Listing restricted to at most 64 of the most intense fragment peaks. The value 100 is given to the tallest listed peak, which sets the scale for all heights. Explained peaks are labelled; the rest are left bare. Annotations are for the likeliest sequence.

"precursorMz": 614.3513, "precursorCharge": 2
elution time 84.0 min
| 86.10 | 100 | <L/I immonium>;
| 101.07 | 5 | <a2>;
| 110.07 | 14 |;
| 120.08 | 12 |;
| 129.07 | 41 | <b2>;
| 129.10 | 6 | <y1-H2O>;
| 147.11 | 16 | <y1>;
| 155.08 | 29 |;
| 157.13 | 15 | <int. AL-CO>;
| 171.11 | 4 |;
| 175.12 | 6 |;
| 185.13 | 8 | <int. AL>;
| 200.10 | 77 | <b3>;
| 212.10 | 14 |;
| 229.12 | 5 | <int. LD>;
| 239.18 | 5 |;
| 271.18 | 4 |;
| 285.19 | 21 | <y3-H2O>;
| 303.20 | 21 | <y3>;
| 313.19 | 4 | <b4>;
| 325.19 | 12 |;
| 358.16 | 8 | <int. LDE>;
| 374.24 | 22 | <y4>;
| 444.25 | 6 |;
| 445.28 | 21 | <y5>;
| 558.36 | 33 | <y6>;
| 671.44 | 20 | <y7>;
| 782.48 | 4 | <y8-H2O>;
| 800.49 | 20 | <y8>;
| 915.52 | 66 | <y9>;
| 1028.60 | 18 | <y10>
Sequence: AGALDELLAAGVK
Reliability: very strong, 99%
Not ruled out: none close
Modifications: none | Precursor error: +0.8 ppm | Matched intensity: 83% | Bond coverage: 10 of 12 | Neutral mass: 1226.688 Da

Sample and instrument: Derived from Microbacterium sp. Digestion protease: trypsin. MS/MS acquired on Q Exactive HF.